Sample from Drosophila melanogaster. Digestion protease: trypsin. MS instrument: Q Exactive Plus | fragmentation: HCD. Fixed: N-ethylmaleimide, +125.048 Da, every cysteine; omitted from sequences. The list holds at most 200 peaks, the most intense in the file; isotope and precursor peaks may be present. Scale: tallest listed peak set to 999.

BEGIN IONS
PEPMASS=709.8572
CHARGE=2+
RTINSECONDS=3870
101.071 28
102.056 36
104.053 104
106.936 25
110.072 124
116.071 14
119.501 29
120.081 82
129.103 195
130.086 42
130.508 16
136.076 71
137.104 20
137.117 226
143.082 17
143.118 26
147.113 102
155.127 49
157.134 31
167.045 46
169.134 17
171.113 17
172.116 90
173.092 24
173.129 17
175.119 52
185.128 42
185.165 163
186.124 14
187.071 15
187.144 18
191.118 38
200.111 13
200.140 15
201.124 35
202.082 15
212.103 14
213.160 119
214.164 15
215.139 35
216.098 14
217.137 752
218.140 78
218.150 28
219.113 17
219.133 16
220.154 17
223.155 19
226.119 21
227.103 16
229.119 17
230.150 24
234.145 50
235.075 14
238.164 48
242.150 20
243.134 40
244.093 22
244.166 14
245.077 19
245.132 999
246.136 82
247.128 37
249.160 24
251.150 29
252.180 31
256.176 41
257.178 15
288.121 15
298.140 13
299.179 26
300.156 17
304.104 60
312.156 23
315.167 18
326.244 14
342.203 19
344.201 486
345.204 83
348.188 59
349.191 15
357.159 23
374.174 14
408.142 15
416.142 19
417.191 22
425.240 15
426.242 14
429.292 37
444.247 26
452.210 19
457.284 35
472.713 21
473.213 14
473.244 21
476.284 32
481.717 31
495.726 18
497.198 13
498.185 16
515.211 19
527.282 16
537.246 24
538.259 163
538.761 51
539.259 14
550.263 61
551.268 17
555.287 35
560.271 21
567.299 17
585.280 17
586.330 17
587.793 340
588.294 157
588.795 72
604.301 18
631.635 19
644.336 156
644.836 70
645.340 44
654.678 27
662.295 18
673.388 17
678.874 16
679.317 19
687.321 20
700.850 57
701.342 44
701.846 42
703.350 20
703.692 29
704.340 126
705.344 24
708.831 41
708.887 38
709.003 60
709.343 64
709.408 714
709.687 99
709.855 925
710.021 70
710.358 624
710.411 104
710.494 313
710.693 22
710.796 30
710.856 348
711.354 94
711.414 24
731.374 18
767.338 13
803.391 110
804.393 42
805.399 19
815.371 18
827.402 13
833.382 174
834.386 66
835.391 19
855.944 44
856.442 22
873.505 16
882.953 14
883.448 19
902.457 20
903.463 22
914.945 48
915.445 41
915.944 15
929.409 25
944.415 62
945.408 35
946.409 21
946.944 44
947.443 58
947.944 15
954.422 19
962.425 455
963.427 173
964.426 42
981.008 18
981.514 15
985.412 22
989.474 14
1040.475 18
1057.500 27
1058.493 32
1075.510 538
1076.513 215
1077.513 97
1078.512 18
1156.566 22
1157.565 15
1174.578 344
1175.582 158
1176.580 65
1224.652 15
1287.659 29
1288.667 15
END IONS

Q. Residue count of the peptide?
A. Residue count: 11.

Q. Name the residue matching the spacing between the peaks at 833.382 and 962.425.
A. They sit 129.043 apart, and that matches glutamate (E) (residue mass 129.043).

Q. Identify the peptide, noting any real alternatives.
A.
1) MLVIEECKNSK (very high, 99%)

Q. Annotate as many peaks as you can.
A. 245.132 (b2) | 709.855 (parent++) | 217.137 (a2) | 710.358 (parent++ M+1) | 1075.510 (y8) | 344.201 (b3) | 962.425 (y7) | 1174.578 (y9) | 587.793 (y9++) | 1076.513 (y8 M+1) | 129.103 (y1-H2O) | 833.382 (y6) | 963.427 (y7 M+1) | 538.259 (y8++) | 185.165 (internal LV-CO) | 1175.582 (y9 M+1) | 588.294 (y9++ M+1) | 644.336 (y10++) | 704.340 (y5) | 213.160 (internal LV) | 104.053 (Imm-M) | 147.113 (y1) | 1077.513 (y8 M+2) | 345.204 (b3 M+1) | 246.136 (b2 M+1) | 218.140 (a2 M+1) | 588.795 (y9++ M+2) | 644.836 (y10++ M+1) | 834.386 (y6 M+1) | 1176.580 (y9 M+2) | 944.415 (y7-H2O) | 348.188 (y3) | 700.850 (parent-H2O++) | 538.761 (y8++ M+1) | 234.145 (y2) | 645.340 (y10++ M+2) | 701.342 (parent-NH3++) | 964.426 (y7 M+2) | 130.086 (y1-NH3) | 701.846 (parent-NH3++ M+1) | 243.134 (internal IE) | 429.292 (a4) | 102.056 (Imm-E) | 457.284 (b4) | 215.139 (internal IE-CO) | 1058.493 (y8-NH3) | 476.284 (y4) | 481.717 (y7++) | 1287.659 (y10) | 1057.500 (y8-H2O) | 705.344 (y5 M+1) | 357.159 (internal CK) | 1156.566 (y9-H2O) | 417.191 (y6++) | 472.713 (y7-H2O++) | 342.203 (internal VIE) | 835.391 (y6 M+2) | 1078.512 (y8 M+3) | 815.371 (y6-H2O) | 586.330 (b5) | 202.082 (internal NS) | 1157.565 (y9-H2O M+1) | 349.191 (y3 M+1) | 214.164 (internal LV M+1) | 1288.667 (y10 M+1) | 326.244 (internal LVI) | 539.259 (y8++ M+2) | 473.213 (y7-H2O++ M+1)

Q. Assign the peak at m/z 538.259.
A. You are looking at y8++ at m/z 538.259, which corresponds to the last 8 residues (IEECKNSK), charge 2+.

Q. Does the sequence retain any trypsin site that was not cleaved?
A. The enzyme failed to cut after K8, giving a count of 1.

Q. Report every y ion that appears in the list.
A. y1, y2, y3, y4, y5, y6, y7, y8, y9 and y10.

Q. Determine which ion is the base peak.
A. m/z 245.132 is assigned as b2, that is, the first 2 residues (ML), charge 1+.